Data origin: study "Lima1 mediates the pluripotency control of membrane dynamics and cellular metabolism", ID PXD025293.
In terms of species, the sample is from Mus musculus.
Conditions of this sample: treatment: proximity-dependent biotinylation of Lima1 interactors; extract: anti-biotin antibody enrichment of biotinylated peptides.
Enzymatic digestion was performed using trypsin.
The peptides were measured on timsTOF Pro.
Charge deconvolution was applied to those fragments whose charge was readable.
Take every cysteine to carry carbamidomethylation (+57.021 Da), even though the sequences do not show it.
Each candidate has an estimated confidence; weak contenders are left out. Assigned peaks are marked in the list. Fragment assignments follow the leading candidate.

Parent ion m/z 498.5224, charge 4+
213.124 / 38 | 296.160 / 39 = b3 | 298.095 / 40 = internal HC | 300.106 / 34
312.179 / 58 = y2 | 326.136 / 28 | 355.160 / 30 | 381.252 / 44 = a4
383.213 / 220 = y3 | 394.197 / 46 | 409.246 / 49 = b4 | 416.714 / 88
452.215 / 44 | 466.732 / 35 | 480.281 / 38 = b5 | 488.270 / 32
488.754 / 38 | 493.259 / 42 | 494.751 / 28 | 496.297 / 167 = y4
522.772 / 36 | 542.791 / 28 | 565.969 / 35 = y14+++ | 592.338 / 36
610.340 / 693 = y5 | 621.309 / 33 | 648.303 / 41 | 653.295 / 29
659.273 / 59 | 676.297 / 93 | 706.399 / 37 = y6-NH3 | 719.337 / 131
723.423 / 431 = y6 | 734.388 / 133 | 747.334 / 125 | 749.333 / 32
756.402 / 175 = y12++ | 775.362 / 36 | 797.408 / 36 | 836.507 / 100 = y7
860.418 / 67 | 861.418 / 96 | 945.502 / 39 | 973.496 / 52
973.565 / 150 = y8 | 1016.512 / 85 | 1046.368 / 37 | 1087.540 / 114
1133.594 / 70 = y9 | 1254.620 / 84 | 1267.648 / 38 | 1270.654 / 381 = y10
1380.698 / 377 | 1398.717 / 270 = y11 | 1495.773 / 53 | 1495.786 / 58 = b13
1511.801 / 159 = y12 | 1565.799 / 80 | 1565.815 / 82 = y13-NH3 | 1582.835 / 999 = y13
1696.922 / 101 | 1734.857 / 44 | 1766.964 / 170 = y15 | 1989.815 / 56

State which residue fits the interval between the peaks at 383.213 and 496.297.
Taking the difference yields 113.084, in agreement with leucine or isoleucine (L/I), residue mass 113.084.

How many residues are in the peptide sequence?
17 residues long.

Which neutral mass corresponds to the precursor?
From (m/z − 1.00728) × 4 we get 1990.060 Da.

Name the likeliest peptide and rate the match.
[Gln->pyro-Glu]-QIALALQHCHLLNIAHR, probability 99%